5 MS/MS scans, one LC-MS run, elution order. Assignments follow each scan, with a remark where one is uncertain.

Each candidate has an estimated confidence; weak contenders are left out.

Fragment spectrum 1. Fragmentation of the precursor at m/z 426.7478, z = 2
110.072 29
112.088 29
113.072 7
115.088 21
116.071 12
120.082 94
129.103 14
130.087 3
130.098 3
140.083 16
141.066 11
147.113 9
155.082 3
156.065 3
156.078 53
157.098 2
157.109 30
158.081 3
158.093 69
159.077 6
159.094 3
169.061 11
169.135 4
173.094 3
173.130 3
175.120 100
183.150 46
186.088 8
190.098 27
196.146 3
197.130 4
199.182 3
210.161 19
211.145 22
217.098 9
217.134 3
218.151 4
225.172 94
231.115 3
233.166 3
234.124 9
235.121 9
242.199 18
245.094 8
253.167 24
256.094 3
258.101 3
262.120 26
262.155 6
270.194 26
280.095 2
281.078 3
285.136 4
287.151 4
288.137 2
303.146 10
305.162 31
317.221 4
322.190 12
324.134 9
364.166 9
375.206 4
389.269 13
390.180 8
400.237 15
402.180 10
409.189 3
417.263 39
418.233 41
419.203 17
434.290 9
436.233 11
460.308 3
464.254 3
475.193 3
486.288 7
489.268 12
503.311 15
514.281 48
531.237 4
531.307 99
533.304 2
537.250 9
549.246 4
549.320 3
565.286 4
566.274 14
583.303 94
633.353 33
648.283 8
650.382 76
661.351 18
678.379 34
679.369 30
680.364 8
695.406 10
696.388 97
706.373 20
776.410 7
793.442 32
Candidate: RIFNFR 98%
Taxon: Homo sapiens
Annotated peaks: 112.088 imm. R-NH3; 120.082 imm. F; 157.109 y1-H2O; 158.093 y1-NH3; 175.120 y1; 234.124 internal FN-CO; 242.199 a2; 253.167 b2-NH3; 262.120 internal FN; 270.194 b2; 305.162 y2-NH3; 322.190 y2; 375.206 internal IFN; 389.269 a3; 400.237 b3-NH3; 409.189 internal FNF; 417.263 b3; 418.233 precursor-NH3(2+); 419.203 y3-NH3; 436.233 y3; 503.311 a4; 514.281 b4-NH3; 531.307 b4; 566.274 y4-NH3; 583.303 y4; 650.382 a5; 661.351 b5-NH3; 678.379 b5; 696.388 y5

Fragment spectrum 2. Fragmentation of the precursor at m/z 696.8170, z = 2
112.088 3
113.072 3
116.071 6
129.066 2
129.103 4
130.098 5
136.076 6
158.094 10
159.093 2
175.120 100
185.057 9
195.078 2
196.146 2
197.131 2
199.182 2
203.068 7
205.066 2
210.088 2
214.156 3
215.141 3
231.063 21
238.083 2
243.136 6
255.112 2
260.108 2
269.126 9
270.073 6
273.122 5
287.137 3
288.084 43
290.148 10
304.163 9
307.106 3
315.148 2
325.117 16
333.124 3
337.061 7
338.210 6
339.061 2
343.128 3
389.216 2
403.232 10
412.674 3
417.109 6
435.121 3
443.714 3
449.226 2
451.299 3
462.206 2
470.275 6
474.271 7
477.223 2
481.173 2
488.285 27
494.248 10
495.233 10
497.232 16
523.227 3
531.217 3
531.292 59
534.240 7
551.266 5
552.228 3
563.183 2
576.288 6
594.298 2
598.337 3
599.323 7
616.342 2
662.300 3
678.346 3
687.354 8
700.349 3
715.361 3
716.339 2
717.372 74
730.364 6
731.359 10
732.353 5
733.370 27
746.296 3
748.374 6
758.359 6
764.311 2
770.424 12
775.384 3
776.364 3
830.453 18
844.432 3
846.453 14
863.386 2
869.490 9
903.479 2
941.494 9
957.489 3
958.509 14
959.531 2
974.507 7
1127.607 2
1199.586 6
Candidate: DDGM[Oxidation]QIWGAVER 99%
Taxon: Homo sapiens
Annotated peaks: 112.088 imm. R-NH3; 129.066 internal GA; 158.094 y1-NH3; 159.093 imm. W; 175.120 y1; 203.068 a2; 205.066 internal GM[Oxidation]; 231.063 b2; 270.073 b3-H2O; 287.137 y2-NH3; 288.084 b3; 304.163 y2; 315.148 internal WGA; 333.124 internal GM[Oxidation]Q; 403.232 y3; 417.109 b4-H2O; 435.121 b4; 474.271 y4; 531.292 y5; 563.183 b5; 700.349 y6-NH3; 717.372 y6; 830.453 y7; 941.494 y8-NH3; 958.509 y8

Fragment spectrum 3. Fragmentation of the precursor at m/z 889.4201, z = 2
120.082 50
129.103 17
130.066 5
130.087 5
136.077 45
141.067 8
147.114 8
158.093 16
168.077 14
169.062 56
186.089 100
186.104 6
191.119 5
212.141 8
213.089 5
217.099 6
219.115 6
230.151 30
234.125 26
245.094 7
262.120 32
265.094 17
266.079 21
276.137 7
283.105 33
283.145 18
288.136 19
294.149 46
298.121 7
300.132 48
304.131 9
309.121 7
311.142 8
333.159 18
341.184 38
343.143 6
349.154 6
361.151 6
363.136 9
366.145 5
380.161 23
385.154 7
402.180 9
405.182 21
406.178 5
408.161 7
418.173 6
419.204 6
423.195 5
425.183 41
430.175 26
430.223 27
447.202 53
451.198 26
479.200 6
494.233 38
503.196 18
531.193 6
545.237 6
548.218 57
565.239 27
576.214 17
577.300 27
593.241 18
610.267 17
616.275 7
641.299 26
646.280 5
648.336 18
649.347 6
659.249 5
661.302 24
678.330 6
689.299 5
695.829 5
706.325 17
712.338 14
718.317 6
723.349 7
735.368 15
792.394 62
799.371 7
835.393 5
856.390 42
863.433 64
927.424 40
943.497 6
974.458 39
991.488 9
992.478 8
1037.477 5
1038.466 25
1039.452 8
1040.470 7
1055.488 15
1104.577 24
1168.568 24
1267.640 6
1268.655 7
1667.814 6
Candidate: NANFYLQAGSAFAEM[Oxidation]K 99%
Taxon: Homo sapiens
Annotated peaks: 120.082 imm. F; 129.103 y1-H2O; 130.087 y1-NH3; 136.077 imm. Y; 147.114 y1; 158.093 a2; 168.077 b2-H2O; 169.062 b2-NH3; 186.089 b2; 191.119 internal AF-CO; 219.115 internal AF; 230.151 y2-CH4SO; 234.125 internal NF-CO; 262.120 internal NF; 276.137 y2-H2O; 283.105 b3-NH3; 283.145 internal FY-CO; 294.149 y2; 300.132 b3; 311.142 internal FY; 333.159 internal ANF; 405.182 y3-H2O; 419.204 a4; 423.195 y3; 425.183 internal NFY; 430.175 b4-NH3; 447.202 b4; 494.233 y4; 577.300 y5-CH4SO; 593.241 b5-NH3; 610.267 b5; 641.299 y5; 648.336 y6-CH4SO; 706.325 b6-NH3; 712.338 y6; 723.349 b6; 735.368 y7-CH4SO; 792.394 y8-CH4SO; 799.371 y7; 856.390 y8; 863.433 y9-CH4SO; 927.424 y9; 991.488 y10-CH4SO; 1037.477 y10-H2O; 1038.466 y10-NH3; 1055.488 y10; 1104.577 y11-CH4SO; 1168.568 y11; 1267.640 y12-CH4SO

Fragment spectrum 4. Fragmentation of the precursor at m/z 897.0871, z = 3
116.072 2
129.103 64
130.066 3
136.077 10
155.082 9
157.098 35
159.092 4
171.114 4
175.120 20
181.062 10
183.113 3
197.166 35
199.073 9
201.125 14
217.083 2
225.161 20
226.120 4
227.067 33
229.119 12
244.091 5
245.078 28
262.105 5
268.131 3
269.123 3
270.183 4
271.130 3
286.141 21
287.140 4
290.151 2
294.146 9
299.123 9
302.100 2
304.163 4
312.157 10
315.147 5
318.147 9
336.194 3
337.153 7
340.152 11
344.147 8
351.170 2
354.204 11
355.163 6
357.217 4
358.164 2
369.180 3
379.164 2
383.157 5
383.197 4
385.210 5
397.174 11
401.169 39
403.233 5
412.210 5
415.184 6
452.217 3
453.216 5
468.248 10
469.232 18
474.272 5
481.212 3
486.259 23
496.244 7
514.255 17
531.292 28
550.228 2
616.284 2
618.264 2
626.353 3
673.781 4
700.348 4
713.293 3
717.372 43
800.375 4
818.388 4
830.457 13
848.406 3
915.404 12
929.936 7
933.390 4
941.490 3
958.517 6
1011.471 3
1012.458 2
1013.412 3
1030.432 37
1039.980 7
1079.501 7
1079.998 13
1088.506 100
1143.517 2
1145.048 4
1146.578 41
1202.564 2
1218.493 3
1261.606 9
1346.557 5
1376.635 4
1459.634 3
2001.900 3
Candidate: GVEDIPGYYYRDDGMQIWGAVER 99%
Taxon: Homo sapiens
Annotated peaks: 129.103 a2; 136.077 imm. Y; 155.082 internal PG; 157.098 b2; 159.092 imm. W; 171.114 internal AV; 175.120 y1; 201.125 internal VE-CO; 217.083 internal ED-CO; 227.067 internal ED-H2O; 229.119 internal VE; 245.078 internal ED; 268.131 b3-H2O; 286.141 b3; 287.140 y2-NH3; 304.163 y2; 315.147 internal WGA; 318.147 internal PGY; 340.152 internal EDI-H2O; 344.147 internal VED; 358.164 internal EDI; 383.157 b4-H2O; 383.197 internal DIPG; 401.169 b4; 403.233 y3; 474.272 y4; 481.212 internal PGYY; 486.259 a5; 496.244 b5-H2O; 514.255 b5; 531.292 y5; 550.228 internal YRDD; 700.348 y6-NH3; 717.372 y6; 800.375 internal PGYYYR; 830.457 y7; 848.406 y14(2+); 929.936 y15(2+); 941.490 y8-NH3; 958.517 y8; 1011.471 y16(2+); 1039.980 y17(2+); 1079.501 y18-H2O(2+); 1079.998 y18-H2O(2+) M+1; 1088.506 y18(2+); 1145.048 y19(2+); 1146.578 y10; 1202.564 y20(2+); 1261.606 y11; 1376.635 y12

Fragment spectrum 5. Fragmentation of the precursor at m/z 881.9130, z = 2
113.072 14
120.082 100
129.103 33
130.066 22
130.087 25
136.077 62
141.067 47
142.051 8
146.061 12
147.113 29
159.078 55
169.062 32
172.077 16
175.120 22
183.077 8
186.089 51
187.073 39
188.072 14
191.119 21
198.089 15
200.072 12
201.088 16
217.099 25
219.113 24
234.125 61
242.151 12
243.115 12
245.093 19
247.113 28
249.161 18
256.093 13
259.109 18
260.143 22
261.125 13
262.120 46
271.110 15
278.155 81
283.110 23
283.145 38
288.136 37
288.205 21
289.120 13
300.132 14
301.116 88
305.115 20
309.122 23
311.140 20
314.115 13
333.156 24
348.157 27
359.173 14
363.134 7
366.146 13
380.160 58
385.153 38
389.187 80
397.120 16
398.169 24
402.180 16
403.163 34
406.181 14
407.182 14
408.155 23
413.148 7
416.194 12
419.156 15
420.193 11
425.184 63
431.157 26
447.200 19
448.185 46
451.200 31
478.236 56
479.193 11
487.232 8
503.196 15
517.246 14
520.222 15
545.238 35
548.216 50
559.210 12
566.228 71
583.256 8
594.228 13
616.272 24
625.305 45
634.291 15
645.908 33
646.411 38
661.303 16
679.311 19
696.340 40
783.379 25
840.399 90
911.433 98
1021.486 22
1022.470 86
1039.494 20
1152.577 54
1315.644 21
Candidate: NAN[Deamidated]FYLQAGSAFAEMK 75%; else N[Deamidated]ANFYLQAGSAFAEMK 20%
Taxon: Homo sapiens
Annotated peaks, assuming the first: 120.082 imm. F; 129.103 y1-H2O; 130.087 y1-NH3; 136.077 imm. Y; 141.067 internal SA-H2O; 147.113 y1; 159.078 internal SA; 169.062 b2-NH3; 183.077 internal AE-H2O; 186.089 b2; 187.073 internal AN[Deamidated]; 191.119 internal AF-CO; 201.088 internal AE; 219.113 internal AF; 242.151 internal LQ; 260.143 y2-H2O; 261.125 y2-NH3; 278.155 y2; 283.145 internal FY-CO; 301.116 b3; 311.140 internal FY; 348.157 internal FAE; 389.187 y3-H2O; 420.193 a4; 431.157 b4-NH3; 448.185 b4; 478.236 y4; 594.228 b5-NH3; 625.305 y5; 679.311 y6-NH3; 696.340 y6; 783.379 y7; 840.399 y8; 911.433 y9; 1021.486 y10-H2O; 1022.470 y10-NH3; 1039.494 y10; 1152.577 y11; 1315.644 y12

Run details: The sample is from Homo sapiens. The digest was prepared with trypsin. The fragments were produced by HCD.